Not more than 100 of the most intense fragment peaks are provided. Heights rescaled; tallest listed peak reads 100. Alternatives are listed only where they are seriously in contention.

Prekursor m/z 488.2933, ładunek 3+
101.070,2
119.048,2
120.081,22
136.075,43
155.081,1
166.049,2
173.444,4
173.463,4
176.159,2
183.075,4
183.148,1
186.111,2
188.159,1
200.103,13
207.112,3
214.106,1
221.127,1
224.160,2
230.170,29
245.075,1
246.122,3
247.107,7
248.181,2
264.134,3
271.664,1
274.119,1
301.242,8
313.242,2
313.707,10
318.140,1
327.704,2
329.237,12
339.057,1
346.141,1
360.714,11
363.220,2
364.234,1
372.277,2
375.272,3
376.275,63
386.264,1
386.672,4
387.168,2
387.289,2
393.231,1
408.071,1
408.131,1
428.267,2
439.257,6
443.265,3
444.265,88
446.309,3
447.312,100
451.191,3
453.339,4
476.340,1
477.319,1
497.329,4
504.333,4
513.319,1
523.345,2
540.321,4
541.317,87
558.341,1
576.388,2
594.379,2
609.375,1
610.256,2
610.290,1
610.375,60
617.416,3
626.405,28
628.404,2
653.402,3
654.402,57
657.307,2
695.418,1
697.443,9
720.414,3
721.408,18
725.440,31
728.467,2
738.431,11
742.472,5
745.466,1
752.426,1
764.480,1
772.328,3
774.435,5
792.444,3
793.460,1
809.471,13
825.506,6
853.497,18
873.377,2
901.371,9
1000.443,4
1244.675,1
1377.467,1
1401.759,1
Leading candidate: [TMT6plex]-VDPIAQYAK[TMT6plex] (prob. 99%)
Share of listed intensity explained: 76%
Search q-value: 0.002
Stretches of unproven order: none
Identified fragments: 101.070 imm. Q; 136.075 imm. Y; 200.103 int AQ; 224.160 y2^2; 230.170 cleaved tag; 301.242 a1; 329.237 b1; 376.275 y1; 444.265 b2; 447.312 y2; 513.319 a3; 541.317 b3; 610.375 y3; 626.405 a4; 654.402 b4; 697.443 a5; 721.408 y4-NH3; 725.440 b5; 738.431 y4; 792.444 y5-NH3; 809.471 y5; 825.506 a6; 853.497 b6

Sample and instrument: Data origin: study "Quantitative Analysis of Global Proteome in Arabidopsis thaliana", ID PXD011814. In terms of species, the sample is from Arabidopsis thaliana. Liquid nitrogen grinding, urea lysis, TCA precipitation, trypsin digestion, TMT 6-plex labelling, high pH RP-HPLC into 18 fractions, nanoLC-MS/MS on Q Exactive with EASY-nLC 1000. Sample conditions: material: seedling. Protease for the digest: trypsin. MS2 spectra: HCD, acquired on Q Exactive.